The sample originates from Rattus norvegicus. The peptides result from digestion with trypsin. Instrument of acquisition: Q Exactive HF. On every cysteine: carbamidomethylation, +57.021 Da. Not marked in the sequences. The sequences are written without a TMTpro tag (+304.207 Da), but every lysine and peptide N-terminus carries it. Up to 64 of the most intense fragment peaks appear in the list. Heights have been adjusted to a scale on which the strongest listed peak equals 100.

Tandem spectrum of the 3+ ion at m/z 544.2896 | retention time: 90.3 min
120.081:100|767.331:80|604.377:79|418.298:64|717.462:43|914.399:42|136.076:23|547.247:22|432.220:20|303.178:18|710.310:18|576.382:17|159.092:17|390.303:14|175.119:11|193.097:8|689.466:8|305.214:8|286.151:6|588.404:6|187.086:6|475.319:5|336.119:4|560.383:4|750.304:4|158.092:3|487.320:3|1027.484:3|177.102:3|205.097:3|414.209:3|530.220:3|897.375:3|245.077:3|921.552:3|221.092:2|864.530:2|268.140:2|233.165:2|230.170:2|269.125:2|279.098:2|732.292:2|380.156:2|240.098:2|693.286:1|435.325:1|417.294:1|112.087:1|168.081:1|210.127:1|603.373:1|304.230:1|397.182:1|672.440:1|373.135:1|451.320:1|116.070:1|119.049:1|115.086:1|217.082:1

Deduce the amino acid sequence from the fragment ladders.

The precursor, m/z 544.2896 with charge state 3+, has neutral mass 1629.847 Da.

From a start of water plus a proton (19.018), the y ions read from the C-terminal end:
y1 175.119: +156.101 = R
y2 303.178: +128.059 = Q
y3 432.220: +129.042 = E
y4 547.247: +115.027 = D
y5 710.310: +163.063 = Y
y6 767.331: +57.021 = G
y7 914.399: +147.068 = F
y8 1027.484: +113.085 = L/I
Whole peptide (MH+) minus the last y ion: 603.37 = a gap (could be L/I + W, after taking off the terminal +304.21, in either order)

b ladder, starting at 1.007 for a proton, read from the N-terminus:
b1 418.298: +417.291 = L/I with the terminal +304.21
b2 604.377: +186.079 = W
b3 717.462: +113.085 = L/I
b4 864.530: +147.068 = F
b5 921.552: +57.022 = G

The peptide matched here is LWLFGYDEQR; its mass is calculated as 1629.848 Da. The masses do not tell L from I, so that choice is not read from the ladders.

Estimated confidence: 99%
Fragment annotation: 112.09 is Imm-R-NH3; 120.08 is Imm-F; 136.08 is Imm-Y; 158.09 is y1-NH3; 159.09 is Imm-W; 175.12 is y1; 177.10 is internal FG-CO; 193.10 is internal GY-CO; 205.10 is internal FG; 217.08 is internal DE-CO; 221.09 is internal GY; 245.08 is internal DE; 279.10 is internal YD; 286.15 is y2-NH3; 303.18 is y2; 305.21 is tag ion; 336.12 is internal GYD; 373.14 is internal DEQ; 390.30 is a1; 414.21 is y3-H2O; 418.30 is b1; 432.22 is y3; 530.22 is y4-NH3; 547.25 is y4; 576.38 is a2; 604.38 is b2; 689.47 is a3; 693.29 is y5-NH3; 710.31 is y5; 717.46 is b3; 750.30 is y6-NH3; 767.33 is y6; 864.53 is b4; 897.38 is y7-NH3; 914.40 is y7; 921.55 is b5; 1027.48 is y8